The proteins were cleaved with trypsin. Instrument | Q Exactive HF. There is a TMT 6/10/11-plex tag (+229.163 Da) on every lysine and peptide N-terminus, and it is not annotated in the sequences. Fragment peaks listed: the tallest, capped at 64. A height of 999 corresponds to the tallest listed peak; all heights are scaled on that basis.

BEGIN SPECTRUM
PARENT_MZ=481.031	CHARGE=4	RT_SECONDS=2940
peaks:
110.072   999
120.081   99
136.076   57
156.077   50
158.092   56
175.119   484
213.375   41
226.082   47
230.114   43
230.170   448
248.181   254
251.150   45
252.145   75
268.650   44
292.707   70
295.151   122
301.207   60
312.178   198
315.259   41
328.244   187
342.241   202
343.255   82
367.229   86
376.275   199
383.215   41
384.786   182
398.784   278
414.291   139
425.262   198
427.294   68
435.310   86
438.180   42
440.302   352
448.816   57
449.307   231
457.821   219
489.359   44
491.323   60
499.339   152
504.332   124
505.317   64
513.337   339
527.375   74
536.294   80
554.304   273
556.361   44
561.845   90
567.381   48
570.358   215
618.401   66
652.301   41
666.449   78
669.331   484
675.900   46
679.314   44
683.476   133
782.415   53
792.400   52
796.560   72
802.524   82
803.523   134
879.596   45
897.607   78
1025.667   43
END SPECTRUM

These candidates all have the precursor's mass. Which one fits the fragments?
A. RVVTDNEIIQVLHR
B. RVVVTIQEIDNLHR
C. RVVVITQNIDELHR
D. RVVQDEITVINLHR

Result: C, RVVVITQNIDELHR. The b and y ions that match come to 4 for A, 10 for B, 16 for C and 5 for D.

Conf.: very strong, 99%
Assigned peaks:
110.072 → immonium H
158.092 → y1-17
175.119 → y1
230.114 → internal TQ
230.170 → tag ion
251.150 → internal LH
268.650 → y4-18^2
292.707 → b3^2
295.151 → y2-17
312.178 → y2
342.241 → b4^2
398.784 → b5^2
425.262 → y3
440.302 → b6-18^2
449.307 → b6^2
504.332 → b7-18^2
513.337 → b7^2
536.294 → y4-18
554.304 → y4
561.845 → b8-17^2
567.381 → b3-17
570.358 → b8^2
652.301 → y5-17
666.449 → b4-17
669.331 → y5
675.900 → b10-17^2
683.476 → b4
782.415 → y6
796.560 → b5
879.596 → b6-18
897.607 → b6
1025.667 → b7